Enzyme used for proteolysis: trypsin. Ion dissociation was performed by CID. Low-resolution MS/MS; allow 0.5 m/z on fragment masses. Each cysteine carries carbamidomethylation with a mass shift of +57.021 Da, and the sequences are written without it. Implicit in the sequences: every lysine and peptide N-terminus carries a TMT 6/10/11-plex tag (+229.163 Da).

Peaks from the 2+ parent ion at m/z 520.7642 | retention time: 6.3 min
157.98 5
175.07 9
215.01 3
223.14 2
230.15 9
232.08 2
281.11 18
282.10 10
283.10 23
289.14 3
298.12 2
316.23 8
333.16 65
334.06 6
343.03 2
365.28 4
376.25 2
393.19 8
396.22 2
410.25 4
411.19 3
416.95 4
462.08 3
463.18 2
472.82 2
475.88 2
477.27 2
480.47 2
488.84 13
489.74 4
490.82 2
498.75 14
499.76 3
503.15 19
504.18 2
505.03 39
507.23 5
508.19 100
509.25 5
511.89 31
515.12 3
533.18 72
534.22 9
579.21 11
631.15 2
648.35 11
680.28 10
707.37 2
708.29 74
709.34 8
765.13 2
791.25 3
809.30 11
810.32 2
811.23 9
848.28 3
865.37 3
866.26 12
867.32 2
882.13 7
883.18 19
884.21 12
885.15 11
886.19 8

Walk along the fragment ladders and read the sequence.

The precursor's neutral mass is 1039.514 Da, given m/z 520.7642 and charge 2+.

From the C-terminus, the y series, with water plus one proton (19.018) as its origin:
y1 175.07: +156.05 = R
y2 232.08: +57.01 = G
y3 333.16: +101.08 = T
y4 462.08: +128.92 = E
y5 533.18: +71.10 = A
y6 648.35: +115.17 = D
What remains between the final y ion and the whole peptide (MH+)? 392.17 = Y with the terminal +229.16

Series: b; read from: N-terminus; start: a proton (1.007):
b1 393.19: +392.18 = Y with the terminal +229.16
b2 508.19: +115.00 = D
b3 579.21: +71.02 = A
b4 708.29: +129.08 = E
b5 809.30: +101.01 = T
b6 866.26: +56.96 = G
The whole peptide (MH+ - H2O) lies 156.25 above the last b ion, matching R

Matched peptide: YDAETGR. Calculated mass: 1039.514 Da.

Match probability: 99%
Peak assignments:
* 157.98 = y1-NH3
* 175.07 = y1
* 215.01 = y2-NH3
* 232.08 = y2
* 333.16 = y3
* 365.28 = a1
* 393.19 = b1
* 462.08 = y4
* 508.19 = b2
* 509.25 = b2 M+1
* 511.89 = precursor-H2O++
* 515.12 = y5-H2O
* 533.18 = y5
* 534.22 = y5 M+1
* 579.21 = b3
* 648.35 = y6
* 680.28 = a4
* 708.29 = b4
* 709.34 = b4 M+1
* 791.25 = b5-H2O
* 809.30 = b5
* 810.32 = b5 M+1
* 848.28 = b6-H2O
* 866.26 = b6
* 867.32 = b6 M+1